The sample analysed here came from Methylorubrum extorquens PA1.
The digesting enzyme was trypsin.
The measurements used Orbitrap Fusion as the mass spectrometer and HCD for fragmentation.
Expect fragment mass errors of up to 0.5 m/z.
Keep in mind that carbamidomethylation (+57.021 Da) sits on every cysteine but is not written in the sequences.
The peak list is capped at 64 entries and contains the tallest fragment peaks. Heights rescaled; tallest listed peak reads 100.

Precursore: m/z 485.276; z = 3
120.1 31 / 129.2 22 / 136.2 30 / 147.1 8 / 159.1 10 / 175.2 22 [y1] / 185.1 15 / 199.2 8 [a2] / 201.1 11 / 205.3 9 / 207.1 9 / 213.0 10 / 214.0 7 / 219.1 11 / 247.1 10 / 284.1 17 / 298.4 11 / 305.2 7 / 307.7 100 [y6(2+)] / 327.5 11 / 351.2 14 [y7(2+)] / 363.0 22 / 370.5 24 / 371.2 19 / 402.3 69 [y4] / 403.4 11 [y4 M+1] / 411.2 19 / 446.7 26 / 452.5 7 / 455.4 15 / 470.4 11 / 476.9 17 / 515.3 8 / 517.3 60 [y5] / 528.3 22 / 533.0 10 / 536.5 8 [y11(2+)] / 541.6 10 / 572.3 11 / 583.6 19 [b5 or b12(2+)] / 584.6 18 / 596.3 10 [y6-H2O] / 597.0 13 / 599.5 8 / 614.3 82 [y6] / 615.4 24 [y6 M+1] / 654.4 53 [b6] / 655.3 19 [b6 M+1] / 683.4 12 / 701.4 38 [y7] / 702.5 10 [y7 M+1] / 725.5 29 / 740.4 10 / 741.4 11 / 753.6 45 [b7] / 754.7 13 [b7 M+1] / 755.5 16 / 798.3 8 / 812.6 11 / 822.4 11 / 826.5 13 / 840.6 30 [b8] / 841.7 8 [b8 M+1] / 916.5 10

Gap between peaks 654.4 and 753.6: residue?
The step is 99.2; valine (V) has residue mass 99.1 and matches it.

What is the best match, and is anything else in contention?
ILREAAVSPDGGIR
Match confidence: 99%

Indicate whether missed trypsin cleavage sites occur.
1, namely after R3.

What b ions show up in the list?
b6, b7 and b8.

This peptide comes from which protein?
Protein translocase subunit SecD (secD, A0A1S1P3C0), residues 89 to 102.